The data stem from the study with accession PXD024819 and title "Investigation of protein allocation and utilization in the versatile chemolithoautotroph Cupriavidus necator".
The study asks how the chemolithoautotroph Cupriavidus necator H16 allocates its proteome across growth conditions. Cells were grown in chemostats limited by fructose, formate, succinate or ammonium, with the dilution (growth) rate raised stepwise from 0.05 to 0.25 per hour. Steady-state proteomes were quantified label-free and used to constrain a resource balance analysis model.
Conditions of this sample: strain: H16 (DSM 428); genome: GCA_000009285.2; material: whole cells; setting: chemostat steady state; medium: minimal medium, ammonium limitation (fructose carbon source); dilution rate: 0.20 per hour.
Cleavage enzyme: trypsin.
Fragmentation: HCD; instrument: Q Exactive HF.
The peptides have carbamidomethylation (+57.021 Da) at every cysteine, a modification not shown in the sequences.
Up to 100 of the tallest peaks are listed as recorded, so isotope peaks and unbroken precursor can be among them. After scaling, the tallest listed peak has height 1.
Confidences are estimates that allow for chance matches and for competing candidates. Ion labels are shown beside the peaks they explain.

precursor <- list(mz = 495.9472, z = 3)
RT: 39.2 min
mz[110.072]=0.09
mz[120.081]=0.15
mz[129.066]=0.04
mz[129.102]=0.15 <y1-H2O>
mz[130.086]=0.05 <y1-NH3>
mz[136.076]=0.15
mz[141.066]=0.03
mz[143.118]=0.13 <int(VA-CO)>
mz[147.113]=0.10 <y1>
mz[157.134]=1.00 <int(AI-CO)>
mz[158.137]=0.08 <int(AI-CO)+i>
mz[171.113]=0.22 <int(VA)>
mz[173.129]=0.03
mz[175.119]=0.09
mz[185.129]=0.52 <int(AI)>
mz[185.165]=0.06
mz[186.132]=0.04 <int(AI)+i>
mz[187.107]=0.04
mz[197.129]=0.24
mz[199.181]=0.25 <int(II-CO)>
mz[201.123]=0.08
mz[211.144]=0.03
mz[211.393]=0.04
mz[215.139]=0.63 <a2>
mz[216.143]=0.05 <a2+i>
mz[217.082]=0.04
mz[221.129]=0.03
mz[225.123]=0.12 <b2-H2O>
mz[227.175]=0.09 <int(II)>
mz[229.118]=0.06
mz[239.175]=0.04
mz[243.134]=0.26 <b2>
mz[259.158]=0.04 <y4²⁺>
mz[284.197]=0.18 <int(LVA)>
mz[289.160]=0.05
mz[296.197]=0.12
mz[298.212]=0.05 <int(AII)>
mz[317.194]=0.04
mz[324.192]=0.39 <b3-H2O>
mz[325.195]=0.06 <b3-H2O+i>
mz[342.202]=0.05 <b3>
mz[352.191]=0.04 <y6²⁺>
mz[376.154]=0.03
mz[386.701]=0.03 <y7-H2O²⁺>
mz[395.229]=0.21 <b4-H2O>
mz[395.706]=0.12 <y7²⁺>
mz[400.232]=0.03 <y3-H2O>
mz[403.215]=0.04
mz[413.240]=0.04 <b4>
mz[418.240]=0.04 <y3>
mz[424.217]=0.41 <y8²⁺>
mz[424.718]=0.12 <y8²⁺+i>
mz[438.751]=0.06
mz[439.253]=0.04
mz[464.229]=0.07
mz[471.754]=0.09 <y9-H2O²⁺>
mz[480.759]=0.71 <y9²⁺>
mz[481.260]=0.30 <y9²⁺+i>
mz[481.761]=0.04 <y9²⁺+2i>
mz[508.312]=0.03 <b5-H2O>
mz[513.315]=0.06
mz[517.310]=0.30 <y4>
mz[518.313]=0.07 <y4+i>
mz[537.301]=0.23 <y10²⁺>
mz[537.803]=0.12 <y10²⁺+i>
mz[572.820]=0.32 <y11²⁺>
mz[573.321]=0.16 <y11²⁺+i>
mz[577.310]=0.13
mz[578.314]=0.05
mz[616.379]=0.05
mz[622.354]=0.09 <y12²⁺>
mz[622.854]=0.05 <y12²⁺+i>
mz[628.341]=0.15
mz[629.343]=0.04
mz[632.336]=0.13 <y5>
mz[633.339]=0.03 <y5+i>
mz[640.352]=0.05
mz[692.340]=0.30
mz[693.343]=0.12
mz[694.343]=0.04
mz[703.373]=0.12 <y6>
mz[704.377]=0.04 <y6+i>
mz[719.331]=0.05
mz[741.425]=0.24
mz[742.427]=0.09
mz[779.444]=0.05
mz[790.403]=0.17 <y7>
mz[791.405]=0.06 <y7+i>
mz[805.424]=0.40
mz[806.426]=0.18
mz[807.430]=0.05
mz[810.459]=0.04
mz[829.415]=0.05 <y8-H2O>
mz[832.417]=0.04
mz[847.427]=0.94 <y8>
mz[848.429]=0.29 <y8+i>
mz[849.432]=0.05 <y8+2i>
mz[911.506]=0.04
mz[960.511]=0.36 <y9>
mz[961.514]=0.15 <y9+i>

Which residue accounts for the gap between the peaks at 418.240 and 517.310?
Taking the difference yields 99.070, in agreement with valine (V), residue mass 99.068.

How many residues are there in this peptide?
Length: 14 residues.

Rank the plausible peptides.
ELVAIIGSADVRDK - 99%

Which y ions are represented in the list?
y1, y3, y4, y5, y6, y7, y8, y9, y10, y11 and y12.

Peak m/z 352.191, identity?
m/z 352.191 is labelled y6²⁺, which refers to the last 6 residues (ADVRDK), charge 2+.